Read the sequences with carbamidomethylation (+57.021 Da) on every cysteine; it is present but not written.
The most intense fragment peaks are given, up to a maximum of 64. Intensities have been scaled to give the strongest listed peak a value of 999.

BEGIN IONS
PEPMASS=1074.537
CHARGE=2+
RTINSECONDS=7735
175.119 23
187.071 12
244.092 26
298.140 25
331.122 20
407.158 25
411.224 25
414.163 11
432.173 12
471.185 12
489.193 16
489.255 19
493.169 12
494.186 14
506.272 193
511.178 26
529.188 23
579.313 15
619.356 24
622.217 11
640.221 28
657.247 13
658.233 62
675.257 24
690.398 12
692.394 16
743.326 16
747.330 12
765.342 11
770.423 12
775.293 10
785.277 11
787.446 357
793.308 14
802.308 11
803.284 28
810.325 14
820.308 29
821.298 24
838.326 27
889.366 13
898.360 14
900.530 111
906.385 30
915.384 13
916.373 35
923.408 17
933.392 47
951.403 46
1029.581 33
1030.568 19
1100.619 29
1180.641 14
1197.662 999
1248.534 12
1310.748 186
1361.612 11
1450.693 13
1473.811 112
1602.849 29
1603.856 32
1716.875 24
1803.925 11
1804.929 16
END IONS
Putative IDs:
  GEGTSNEYLPAEIPALPSFR, 0.99
Mods: none
Intensity explained: 87%
Cleavages seen: 16 of 19
Protein match: AMP nucleosidase (B9G79_12580, A0A1Z3NA88)
Observed mass: 2147.059 Da
Stretches of unproven order: G1-E2, P17-F19
Annotated peaks: 175.119 = y1; 187.071 = b2; 244.092 = b3; 298.140 = PAE internal; 331.122 = SNE internal; 407.158 = NEY internal; 411.224 = LPAE internal; 414.163 = b5-H2O; 432.173 = b5; 494.186 = SNEY internal; 506.272 = y4; 529.188 = b6-NH3; 579.313 = PAEIPA internal; 619.356 = y5; 657.247 = b7-H2O; 658.233 = b7-NH3; 675.257 = b7; 690.398 = y6; 770.423 = y7-NH3; 787.446 = y7; 810.325 = a8; 820.308 = b8-H2O; 821.298 = b8-NH3; 838.326 = b8; 900.530 = y8; 923.408 = a9; 933.392 = b9-H2O; 951.403 = b9; 1029.581 = y9; 1100.619 = y10; 1180.641 = y11-NH3; 1197.662 = y11; 1248.534 = b12; 1310.748 = y12; 1361.612 = b13; 1473.811 = y13; 1602.849 = y14; 1603.856 = y14 iso1; 1803.925 = y16; 1804.929 = y16 iso1

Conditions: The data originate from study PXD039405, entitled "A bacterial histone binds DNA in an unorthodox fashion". Experimental condition: organism: Bdellovibrio bacteriovorus; material: cells; extract: whole cell extract; method: Q Exactive, HCD, 120 min gradient. Digestion: trypsin. The experiment used HCD for fragmentation.